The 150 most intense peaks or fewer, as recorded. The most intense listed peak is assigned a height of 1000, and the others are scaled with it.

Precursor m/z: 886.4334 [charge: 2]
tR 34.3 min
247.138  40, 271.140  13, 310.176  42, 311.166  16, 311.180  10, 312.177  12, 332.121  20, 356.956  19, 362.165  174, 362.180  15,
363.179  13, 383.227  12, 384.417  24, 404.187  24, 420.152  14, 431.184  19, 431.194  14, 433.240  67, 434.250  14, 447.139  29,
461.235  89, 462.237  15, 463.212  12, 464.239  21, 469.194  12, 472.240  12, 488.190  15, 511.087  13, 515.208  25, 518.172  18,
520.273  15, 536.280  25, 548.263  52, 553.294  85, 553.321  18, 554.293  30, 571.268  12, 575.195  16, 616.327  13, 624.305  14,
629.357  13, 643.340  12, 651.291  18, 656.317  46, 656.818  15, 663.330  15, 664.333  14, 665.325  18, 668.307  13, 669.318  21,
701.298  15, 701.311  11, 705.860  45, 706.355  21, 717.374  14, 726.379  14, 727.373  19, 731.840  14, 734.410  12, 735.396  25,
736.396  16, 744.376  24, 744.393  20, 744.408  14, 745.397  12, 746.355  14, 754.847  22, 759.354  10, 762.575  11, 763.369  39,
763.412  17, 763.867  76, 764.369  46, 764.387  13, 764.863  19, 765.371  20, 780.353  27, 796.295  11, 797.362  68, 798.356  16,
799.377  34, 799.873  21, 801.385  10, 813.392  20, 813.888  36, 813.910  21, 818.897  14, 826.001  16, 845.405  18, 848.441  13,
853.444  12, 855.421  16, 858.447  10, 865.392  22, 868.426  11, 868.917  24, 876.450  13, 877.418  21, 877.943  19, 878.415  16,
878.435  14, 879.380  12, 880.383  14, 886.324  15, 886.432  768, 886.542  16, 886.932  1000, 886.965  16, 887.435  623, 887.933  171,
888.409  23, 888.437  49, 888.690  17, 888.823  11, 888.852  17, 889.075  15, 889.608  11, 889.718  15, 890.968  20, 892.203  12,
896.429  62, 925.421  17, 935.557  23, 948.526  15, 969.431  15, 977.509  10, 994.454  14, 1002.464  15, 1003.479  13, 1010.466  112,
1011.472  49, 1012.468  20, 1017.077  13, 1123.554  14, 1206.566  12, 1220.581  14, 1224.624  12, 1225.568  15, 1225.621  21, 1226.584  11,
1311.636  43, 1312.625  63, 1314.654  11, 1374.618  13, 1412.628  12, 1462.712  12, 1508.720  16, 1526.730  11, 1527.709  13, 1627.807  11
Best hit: FVDVSTLNVEDKDYK (99%)
Mods: none
Precursor error: -8.7 ppm
Cleavages seen: 11 of 14
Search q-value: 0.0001
Precursor neutral mass: 1770.852 Da
Order not shown by the fragments: F1-V2, E10-D11, K12-D13
Fragment assignments:
  310.18 y2
  553.29 y4
  797.36 y6
  896.43 y7
  1010.47 y8
  1123.55 y9
  1224.62 y10
  1311.64 y11
  656.32 y11++
  705.86 y12++
  763.37 y13++
  247.14 b2
  362.17 b3
  461.24 b4
  548.26 b5
  876.45 b8
  1462.71 b13
  731.84 b13++
  813.39 b14++
  536.28 y4-NH3
  651.29 y5-NH3
  780.35 y6-NH3
  1508.72 y13-NH3
  754.85 y13-NH3++
  744.39 b7-H2O
  858.45 b8-H2O
  665.33 b12-H2O++
  433.24 a4
  520.27 a5
  848.44 a8
  877.42 precursor-H2O++
  877.94 precursor-NH3++
  886.43 precursor++
  472.24 internal VEDK
  311.18 y2 13C
  462.24 b4 13C
  554.29 y4 13C
  656.82 y11++ 13C
  745.40 b7-H2O 13C
  813.89 b14++ 13C
  886.93 precursor++ 13C
  887.44 precursor++ 13C2
  887.93 precursor++ 13C3
  1011.47 y8 13C
  1012.47 y8 13C2

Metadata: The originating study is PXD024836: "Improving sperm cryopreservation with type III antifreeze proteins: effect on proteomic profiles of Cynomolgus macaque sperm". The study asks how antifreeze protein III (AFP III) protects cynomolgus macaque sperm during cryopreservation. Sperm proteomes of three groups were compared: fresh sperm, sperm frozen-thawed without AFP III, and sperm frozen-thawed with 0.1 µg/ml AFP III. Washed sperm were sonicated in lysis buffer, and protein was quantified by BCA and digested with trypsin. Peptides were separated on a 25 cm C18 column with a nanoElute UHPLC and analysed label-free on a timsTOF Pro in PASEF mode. Recorded for this sample: organism: Macaca fascicularis; material: sperm. Protease for the digest: trypsin. MS/MS acquired on timsTOF Pro.